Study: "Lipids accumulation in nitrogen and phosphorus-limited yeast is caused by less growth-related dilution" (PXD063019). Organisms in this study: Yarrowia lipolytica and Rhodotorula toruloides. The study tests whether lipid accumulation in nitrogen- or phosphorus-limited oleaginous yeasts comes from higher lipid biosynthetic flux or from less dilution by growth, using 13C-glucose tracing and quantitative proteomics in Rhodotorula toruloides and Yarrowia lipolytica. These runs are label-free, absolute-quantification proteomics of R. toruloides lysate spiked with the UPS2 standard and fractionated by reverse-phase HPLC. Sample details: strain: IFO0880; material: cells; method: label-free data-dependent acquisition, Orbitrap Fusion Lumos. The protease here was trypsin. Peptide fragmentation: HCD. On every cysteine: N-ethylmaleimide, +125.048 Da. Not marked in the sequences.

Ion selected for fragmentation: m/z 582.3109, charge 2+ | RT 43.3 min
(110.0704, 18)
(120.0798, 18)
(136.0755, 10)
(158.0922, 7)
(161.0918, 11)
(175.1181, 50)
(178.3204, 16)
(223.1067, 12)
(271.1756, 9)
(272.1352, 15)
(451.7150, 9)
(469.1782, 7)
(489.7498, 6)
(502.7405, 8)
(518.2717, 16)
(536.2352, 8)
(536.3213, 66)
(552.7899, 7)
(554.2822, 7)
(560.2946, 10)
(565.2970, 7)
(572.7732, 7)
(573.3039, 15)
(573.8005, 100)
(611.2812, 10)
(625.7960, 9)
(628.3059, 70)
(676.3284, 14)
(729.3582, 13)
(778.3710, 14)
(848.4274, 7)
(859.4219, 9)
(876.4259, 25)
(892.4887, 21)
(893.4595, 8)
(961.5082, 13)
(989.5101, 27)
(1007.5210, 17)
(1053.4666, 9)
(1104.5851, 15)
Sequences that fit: {"RDLQDTFIR": "99%"}
Modified residues: none; Matched intensity: 67%; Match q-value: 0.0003; Observed mass: 1162.607 Da; Order not shown by the fragments: L3-D5
Fragment ions: 120.0798 Imm-F, 158.0922 y1-NH3, 175.1181 y1, 271.1756 y2-NH3, 272.1352 b2, 536.3213 y4, 573.3039 precursor-H2O²⁺, 573.8005 precursor-NH3²⁺, 611.2812 b5-NH3, 628.3059 b5, 729.3582 b6, 848.4274 a7, 876.4259 b7, 892.4887 y7, 961.5082 a8, 989.5101 b8, 1007.5210 y8